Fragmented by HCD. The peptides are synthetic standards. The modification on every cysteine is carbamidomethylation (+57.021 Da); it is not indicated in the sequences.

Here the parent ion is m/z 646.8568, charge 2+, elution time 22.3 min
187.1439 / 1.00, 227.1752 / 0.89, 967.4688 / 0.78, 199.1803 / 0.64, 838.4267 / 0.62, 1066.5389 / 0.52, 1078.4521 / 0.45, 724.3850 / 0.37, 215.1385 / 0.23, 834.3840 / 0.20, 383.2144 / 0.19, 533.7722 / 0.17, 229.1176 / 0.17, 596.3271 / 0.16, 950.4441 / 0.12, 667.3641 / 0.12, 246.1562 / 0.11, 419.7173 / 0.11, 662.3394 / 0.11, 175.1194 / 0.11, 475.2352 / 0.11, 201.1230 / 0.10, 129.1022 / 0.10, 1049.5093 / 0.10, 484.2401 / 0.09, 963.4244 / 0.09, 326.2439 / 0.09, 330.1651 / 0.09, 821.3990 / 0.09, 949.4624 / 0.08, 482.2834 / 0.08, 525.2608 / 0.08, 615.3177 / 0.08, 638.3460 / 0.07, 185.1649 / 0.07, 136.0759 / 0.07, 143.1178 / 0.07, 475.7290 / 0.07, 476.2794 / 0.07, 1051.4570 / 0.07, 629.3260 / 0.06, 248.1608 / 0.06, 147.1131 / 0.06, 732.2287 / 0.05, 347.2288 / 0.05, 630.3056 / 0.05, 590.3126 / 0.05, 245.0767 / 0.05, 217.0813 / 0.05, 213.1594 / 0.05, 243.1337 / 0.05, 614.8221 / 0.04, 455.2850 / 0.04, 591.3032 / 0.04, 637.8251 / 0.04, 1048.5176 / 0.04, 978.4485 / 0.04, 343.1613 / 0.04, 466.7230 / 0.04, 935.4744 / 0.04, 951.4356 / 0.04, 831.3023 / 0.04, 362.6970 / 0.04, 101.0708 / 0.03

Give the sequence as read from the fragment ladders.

The precursor ion (m/z 646.8568, charge 2+) has a neutral mass of 1291.699 Da.

y series from the C-terminal end, starting value H2O + H+ (19.018):
y1 175.1194: +156.1016 = R
y2 246.1562: +71.0368 = A
y3 383.2144: +137.0582 = H
y4 482.2834: +99.0690 = V
y5 596.3271: +114.0437 = N
y6 667.3641: +71.0370 = A
y7 724.3850: +57.0209 = G
y8 838.4267: +114.0417 = N
y9 967.4688: +129.0421 = E
y10 1066.5389: +99.0701 = V
Last y -> MH+ (whole peptide): 226.17 = maybe L/I + L/I

Beginning at a proton (1.007), read the b ions from the N-terminus:
b2 227.1752: +226.1679 = maybe L/I + L/I
b3 326.2439: +99.0687 = V
b4 455.2850: +129.0411 = E

The steps fix [gap 226.1679]VENGANVHAR, where a mass stands for residues that they leave open.

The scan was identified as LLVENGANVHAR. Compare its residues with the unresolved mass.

- LL: calculated 226.168, observed 226.1679
Whole peptide: calculated 1291.700 Da, measured 1291.699.

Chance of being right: 99%
Assignments: [(175.1194, "y(1)"), (185.1649, "int(LV-CO)"), (199.1803, "a(2)"), (201.1230, "int(VE-CO)"), (213.1594, "int(LV)"), (227.1752, "b(2)"), (229.1176, "int(VE)"), (246.1562, "y(2)"), (326.2439, "b(3)"), (343.1613, "int(VEN)"), (362.6970, "y(7)^2"), (383.2144, "y(3)"), (419.7173, "y(8)^2"), (455.2850, "b(4)"), (475.2352, "y(9)-H2O^2"), (475.7290, "y(9)-NH3^2"), (482.2834, "y(4)"), (484.2401, "y(9)^2"), (525.2608, "y(10)-NH3^2"), (533.7722, "y(10)^2"), (590.3126, "y(11)^2"), (596.3271, "y(5)"), (638.3460, "p-NH3^2"), (667.3641, "y(6)"), (724.3850, "y(7)"), (821.3990, "y(8)-NH3"), (838.4267, "y(8)"), (949.4624, "y(9)-H2O"), (950.4441, "y(9)-NH3"), (967.4688, "y(9)"), (1049.5093, "y(10)-NH3"), (1066.5389, "y(10)")]
Apparently also in the isolation window: TIDEGDADEVTK (2+), giving y(1) 147.1131, b(2) 215.1385, y(2) 248.1608, b(3) 330.1651, y(3) 347.2288, y(6) 662.3394, y(8) 834.3840, y(9) 963.4244, y(10) 1078.4521